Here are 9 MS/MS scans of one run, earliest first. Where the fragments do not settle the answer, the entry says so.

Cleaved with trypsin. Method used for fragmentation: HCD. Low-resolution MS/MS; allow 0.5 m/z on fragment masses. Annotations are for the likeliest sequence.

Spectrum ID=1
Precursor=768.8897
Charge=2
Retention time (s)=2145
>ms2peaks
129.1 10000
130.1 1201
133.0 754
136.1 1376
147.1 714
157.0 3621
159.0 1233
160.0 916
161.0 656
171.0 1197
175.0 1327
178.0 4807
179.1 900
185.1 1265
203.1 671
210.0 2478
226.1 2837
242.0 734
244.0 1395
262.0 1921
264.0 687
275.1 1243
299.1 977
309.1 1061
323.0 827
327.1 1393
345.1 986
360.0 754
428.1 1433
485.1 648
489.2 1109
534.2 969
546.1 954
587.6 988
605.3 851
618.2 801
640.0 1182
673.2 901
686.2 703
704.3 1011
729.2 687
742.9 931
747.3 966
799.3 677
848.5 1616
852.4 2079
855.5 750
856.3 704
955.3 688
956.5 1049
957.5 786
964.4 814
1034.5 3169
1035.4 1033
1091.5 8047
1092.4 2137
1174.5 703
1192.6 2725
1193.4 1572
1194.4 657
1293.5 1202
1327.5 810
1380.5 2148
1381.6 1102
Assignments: 129.1 [a1]; 1091.5 [y10]; 157.0 [b1]; 1034.5 [y9]; 226.1 [b2-H2O]; 1192.6 [y11]; 1380.5 [y13]; 1092.4 [y10 M+1]; 848.5 [y7]; 1193.4 [y11 M+1]; 428.1 [b4-H2O]; 244.0 [b2]; 327.1 [b3-H2O]; 275.1 [y2]; 1293.5 [y12]; 489.2 [y4]; 1381.6 [y13 M+1]; 1035.4 [y9 M+1]; 345.1 [b3]; 747.3 [y6]; 546.1 [y10(2+)]; 618.2 [y5]; 147.1 [y1]; 1174.5 [y11-H2O]; 729.2 [y6-H2O]; 485.1 [b5-H2O]
Match: [Carbamyl]-ISTTGGETEETLKK
Posterior probability: 90%
Error: -2.0 ppm
Matched intensity: 56%
Residues whose order the peaks leave open: G6-E7, T11-L12

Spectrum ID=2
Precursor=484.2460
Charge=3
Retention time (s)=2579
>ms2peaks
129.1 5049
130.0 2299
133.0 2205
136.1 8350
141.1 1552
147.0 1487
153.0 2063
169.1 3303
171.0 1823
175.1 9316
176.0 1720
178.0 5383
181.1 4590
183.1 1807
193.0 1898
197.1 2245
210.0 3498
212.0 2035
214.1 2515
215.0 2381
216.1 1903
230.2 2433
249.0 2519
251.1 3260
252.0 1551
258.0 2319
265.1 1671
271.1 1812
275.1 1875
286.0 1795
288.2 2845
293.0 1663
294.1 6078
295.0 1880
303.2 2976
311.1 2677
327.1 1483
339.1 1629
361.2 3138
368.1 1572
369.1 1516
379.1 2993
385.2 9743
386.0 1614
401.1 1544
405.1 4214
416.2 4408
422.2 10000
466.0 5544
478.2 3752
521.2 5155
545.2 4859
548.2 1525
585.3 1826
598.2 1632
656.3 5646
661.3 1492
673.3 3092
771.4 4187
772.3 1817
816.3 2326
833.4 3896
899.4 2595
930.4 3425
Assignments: 422.2 [b3]; 175.1 [y1]; 294.1 [b2]; 466.0 [y7(2+)]; 521.2 [b4]; 545.2 [y4]; 181.1 [b1]; 416.2 [y3]; 405.1 [b3-NH3]; 833.4 [y6]; 478.2 [precursor-H2O(3+)]; 930.4 [y7]; 673.3 [y5]; 303.2 [y2]; 816.3 [y6-NH3]; 153.0 [a1]
Match: [Carbamyl]-HLQVPC[Carbamidomethyl]QELQR
Posterior probability: 90%
Error: +1.0 ppm
Matched intensity: 38%
Residues whose order the peaks leave open: none

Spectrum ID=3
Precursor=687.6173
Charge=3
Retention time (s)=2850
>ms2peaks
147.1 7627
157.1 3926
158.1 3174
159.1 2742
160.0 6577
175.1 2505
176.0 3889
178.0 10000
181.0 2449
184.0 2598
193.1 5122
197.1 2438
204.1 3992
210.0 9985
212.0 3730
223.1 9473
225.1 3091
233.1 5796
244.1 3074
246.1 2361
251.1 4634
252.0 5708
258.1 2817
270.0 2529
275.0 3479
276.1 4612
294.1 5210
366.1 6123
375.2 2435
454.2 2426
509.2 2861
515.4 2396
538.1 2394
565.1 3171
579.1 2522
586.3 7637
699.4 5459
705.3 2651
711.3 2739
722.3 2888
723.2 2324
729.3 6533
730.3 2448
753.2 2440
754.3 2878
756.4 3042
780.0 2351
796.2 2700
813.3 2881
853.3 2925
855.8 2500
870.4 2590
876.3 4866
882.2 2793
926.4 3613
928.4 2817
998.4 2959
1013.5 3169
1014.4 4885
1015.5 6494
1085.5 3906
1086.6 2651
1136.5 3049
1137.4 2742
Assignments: 147.1 [y1]; 729.3 [y7]; 294.1 [y2]; 876.3 [y8]; 204.1 [b1]; 176.0 [a1]; 275.0 [b2]; 1136.5 [y10]; 509.2 [y5]; 1137.4 [y10 M+1]; 711.3 [y7-H2O]; 796.2 [b6]; 730.3 [y7 M+1]
Match: [Carbamyl]-C[Carbamidomethyl]AC[Carbamidomethyl]SHHEPYFGYSGAFK
Posterior probability: 90%
Error: -0.2 ppm
Matched intensity: 21%
Residues whose order the peaks leave open: C3-H6, P8-Y9, G11-Y12, S13-A15

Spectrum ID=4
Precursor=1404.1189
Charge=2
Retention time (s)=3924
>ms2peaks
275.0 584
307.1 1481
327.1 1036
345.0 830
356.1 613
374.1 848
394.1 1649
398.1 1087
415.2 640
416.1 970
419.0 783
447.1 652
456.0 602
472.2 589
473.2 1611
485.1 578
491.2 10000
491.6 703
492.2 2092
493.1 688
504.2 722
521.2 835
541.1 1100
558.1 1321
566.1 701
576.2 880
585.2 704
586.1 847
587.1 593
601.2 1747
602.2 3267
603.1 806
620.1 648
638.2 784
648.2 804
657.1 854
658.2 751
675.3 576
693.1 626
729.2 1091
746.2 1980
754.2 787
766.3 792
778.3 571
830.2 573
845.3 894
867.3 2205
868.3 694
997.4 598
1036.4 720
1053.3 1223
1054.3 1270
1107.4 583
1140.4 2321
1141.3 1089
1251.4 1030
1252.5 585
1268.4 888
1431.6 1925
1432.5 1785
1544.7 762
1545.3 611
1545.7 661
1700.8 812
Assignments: 491.2 [y4]; 602.2 [y5-NH3]; 1140.4 [y10]; 867.3 [y7]; 746.2 [b7]; 1431.6 [y12]; 1432.5 [y12 M+1]; 601.2 [y5-H2O]; 394.1 [y3]; 473.2 [y4-H2O]; 307.1 [y2]; 558.1 [a6]; 1053.3 [y9]; 729.2 [b7-NH3]; 1141.3 [y10 M+1]; 1251.4 [y11-NH3]; 845.3 [b8]; 1268.4 [y11]; 586.1 [b6]; 1700.8 [y15]; 603.1 [y5-NH3 M+1]; 766.3 [y6]; 1544.7 [y13]; 1036.4 [y9-NH3]; 868.3 [y7 M+1]; 472.2 [b5]; 1252.5 [y11-NH3 M+1]; 1107.4 [b10]
Match: AVEGDNC[Carbamidomethyl]VFDGVIYQSGETFQPSC[Carbamidomethyl]K
Posterior probability: 99%
Error: +0.6 ppm
Matched intensity: 61%
Residues whose order the peaks leave open: A1-D5, F9-D10, G11-V12, G17-E18, F20-Q21, C24-K25

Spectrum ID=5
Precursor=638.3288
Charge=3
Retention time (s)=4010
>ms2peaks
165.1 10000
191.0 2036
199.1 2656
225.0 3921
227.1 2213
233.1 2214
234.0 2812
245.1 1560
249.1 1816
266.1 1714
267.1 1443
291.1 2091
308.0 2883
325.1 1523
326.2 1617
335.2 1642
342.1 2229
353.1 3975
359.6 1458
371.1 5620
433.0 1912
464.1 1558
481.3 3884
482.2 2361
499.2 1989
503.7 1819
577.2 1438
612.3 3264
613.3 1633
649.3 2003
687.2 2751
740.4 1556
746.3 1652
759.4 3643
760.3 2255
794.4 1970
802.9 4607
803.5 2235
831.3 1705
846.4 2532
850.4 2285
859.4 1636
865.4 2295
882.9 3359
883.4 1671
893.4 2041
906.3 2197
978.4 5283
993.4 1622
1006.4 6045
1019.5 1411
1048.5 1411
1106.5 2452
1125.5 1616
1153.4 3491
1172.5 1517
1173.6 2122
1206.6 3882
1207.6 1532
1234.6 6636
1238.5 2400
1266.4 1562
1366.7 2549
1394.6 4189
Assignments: 1006.4 [b8]; 371.1 [y3]; 802.9 [y13(2+)]; 353.1 [y3-H2O]; 759.4 [y6]; 1153.4 [b9]; 882.9 [y14(2+)]; 612.3 [y5]; 308.0 [b2]; 234.0 [y2]; 760.3 [y6 M+1]; 906.3 [y7]; 893.4 [b7]; 649.3 [b5]; 499.2 [y4]; 503.7 [b8(2+)]; 831.3 [b13-NH3(2+) or b13-H2O(2+)]; 746.3 [b6]; 613.3 [y5 M+1]; 325.1 [b5(2+)]; 577.2 [b9(2+)]; 1019.5 [y8]
Match: FC[Carbamidomethyl]ANRPFLFFIQHSK picked at isotope +1
Posterior probability: 99%
Matched intensity: 37%
Residues whose order the peaks leave open: A3-R5, S14-K15

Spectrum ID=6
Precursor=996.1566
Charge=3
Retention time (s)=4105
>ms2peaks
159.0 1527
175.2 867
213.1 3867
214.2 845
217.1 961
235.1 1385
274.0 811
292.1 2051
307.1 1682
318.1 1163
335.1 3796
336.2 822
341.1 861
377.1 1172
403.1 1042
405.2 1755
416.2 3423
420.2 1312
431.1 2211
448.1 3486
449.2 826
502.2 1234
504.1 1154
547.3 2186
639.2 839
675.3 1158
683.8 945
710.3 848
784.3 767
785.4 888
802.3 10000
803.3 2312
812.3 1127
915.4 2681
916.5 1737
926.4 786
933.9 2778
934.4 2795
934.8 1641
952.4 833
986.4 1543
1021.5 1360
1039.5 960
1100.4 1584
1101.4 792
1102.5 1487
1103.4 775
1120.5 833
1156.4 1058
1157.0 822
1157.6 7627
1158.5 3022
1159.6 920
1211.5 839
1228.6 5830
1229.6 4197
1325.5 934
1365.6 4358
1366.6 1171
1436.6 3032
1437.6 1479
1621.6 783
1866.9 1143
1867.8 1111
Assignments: 802.3 [y7]; 1157.6 [y11]; 1228.6 [y12]; 1365.6 [y13]; 1229.6 [y12 M+1]; 335.1 [b3]; 448.1 [b4]; 416.2 [y3]; 1436.6 [y14]; 1158.5 [y11 M+1]; 934.4 [b9]; 933.9 [y17(2+)]; 915.4 [y8]; 803.3 [y7 M+1]; 547.3 [b5]; 916.5 [y8 M+1]; 307.1 [a3]; 1100.4 [y10]; 986.4 [y9]; 159.0 [W immonium]; 1102.5 [b11-H2O]; 1437.6 [y14 M+1]; 1021.5 [b10]; 420.2 [a4]; 1366.6 [y13 M+1]; 318.1 [b3-NH3]; 675.3 [b6]; 1866.9 [y17]; 812.3 [y15(2+)]; 1867.8 [y17 M+1]; 1156.4 [y22(2+)]; 683.8 [y13(2+)]; 175.2 [y1]; 710.3 [y14-NH3(2+) or y14-H2O(2+)]; 1211.5 [y12-NH3 or y23-H2O(2+)]; 1120.5 [b11]; 449.2 [b4 M+1]; 274.0 [b5(2+)]; 1101.4 [y10 M+1]; 1621.6 [b15]; 784.3 [y7-H2O]
Match: [Carbamyl]-GPHLVQSDGSVPFWAHAGNAIPSSDQIR
Posterior probability: 75%

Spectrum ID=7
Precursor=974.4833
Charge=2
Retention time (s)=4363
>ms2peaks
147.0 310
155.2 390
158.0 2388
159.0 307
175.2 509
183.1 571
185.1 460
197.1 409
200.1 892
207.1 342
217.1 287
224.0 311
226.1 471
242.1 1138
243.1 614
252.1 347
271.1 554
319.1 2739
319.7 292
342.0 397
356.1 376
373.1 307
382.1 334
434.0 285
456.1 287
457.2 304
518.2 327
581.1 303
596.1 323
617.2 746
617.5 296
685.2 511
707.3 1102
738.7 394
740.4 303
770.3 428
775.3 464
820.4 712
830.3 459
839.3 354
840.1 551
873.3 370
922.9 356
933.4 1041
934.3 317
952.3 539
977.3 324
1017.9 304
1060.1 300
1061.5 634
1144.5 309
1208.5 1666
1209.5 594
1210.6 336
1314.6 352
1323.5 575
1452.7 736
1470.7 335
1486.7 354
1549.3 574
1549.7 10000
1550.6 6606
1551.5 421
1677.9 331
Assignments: 1549.7 [y13]; 1550.6 [y13 M+1]; 319.1 [y3]; 158.0 [b1]; 1208.5 [y10]; 707.3 [y6]; 933.4 [y8]; 1452.7 [y12]; 820.4 [y7]; 1061.5 [y9]; 1209.5 [y10 M+1]; 1323.5 [y11]; 271.1 [b2]; 175.2 [y1]; 775.3 [y13(2+)]; 839.3 [y14(2+)]; 1486.7 [a12]; 382.1 [b3-NH3]; 1677.9 [y14]; 934.3 [y8 M+1]; 740.4 [b6]; 434.0 [y4]
Match: [Carbamyl]-NLKPEDFQLLC[Carbamidomethyl]LDGSR
Posterior probability: 90%
Error: +0.0 ppm
Matched intensity: 65%
Residues whose order the peaks leave open: C11-L12, G14-S15

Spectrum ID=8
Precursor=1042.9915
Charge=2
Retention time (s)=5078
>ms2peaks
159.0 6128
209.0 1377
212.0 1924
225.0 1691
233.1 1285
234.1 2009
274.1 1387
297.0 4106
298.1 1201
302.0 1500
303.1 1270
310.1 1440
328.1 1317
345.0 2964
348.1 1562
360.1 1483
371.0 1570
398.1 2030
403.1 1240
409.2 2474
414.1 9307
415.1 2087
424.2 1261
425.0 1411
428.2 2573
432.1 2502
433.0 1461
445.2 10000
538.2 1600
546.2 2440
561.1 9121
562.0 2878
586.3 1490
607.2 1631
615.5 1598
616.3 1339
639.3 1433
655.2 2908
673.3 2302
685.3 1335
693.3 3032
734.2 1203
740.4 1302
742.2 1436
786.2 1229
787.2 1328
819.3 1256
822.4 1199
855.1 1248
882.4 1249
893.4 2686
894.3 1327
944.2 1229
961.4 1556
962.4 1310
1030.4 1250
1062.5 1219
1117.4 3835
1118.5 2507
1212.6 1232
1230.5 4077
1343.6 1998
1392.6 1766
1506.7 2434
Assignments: 445.2 [y4]; 414.1 [b3-H2O]; 561.1 [b4-H2O]; 159.0 [W immonium]; 1230.5 [y11]; 1117.4 [y10]; 693.3 [y6]; 345.0 [b2]; 562.0 [b4-H2O M+1]; 893.4 [y8]; 428.2 [y4-NH3]; 1118.5 [y10 M+1]; 432.1 [b3]; 546.2 [y5]; 1506.7 [y13]; 415.1 [b3-H2O M+1]; 234.1 [y2]; 1343.6 [y12]; 1392.6 [b11]; 348.1 [y3]; 742.2 [b5]; 894.3 [y8 M+1]; 1030.4 [y9]; 855.1 [b6]; 822.4 [y7]
Match: [Carbamyl]-DWSFYLLSHAEFTPNSK
Posterior probability: 90%
Error: +2.2 ppm
Matched intensity: 57%
Residues whose order the peaks leave open: D1-W2, S16-K17

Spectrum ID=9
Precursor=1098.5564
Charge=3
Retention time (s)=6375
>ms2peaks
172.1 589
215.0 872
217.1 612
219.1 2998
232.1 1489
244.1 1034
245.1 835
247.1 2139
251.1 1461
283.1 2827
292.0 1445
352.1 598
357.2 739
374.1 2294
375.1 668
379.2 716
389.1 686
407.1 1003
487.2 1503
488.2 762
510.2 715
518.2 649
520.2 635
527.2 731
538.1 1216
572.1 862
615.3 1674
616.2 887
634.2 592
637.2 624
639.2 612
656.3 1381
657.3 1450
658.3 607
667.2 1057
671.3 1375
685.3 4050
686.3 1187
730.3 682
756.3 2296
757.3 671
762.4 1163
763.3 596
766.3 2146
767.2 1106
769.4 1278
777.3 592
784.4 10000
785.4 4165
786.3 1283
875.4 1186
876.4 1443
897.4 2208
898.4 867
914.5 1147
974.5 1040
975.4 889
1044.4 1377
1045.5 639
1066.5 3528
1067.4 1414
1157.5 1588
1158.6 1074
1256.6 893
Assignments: 784.4 [b7]; 785.4 [b7 M+1]; 685.3 [b6]; 1066.5 [b10]; 756.3 [a7]; 766.3 [b7-H2O]; 232.1 [y2]; 251.1 [b2]; 657.3 [a6]; 1067.4 [b10 M+1]; 656.3 [b12(2+)]; 769.4 [y6]; 538.1 [b5]; 686.3 [b6 M+1]; 914.5 [b16(2+)]; 767.2 [b7-H2O M+1]; 667.2 [b6-H2O]; 215.0 [y2-NH3]; 898.4 [y7]; 379.2 [y3]; 510.2 [a5]; 520.2 [b5-H2O]; 352.1 [b3]
Match: LHTDAFVPGQPFELQFLVLENEYQVFVN
Posterior probability: 90%
Error: +0.9 ppm
Matched intensity: 49%
Residues whose order the peaks leave open: L1-H2, D4-A5, P8-Q10, P11-F12, E13-F16, L17-N21, Y23-V25, V27-N28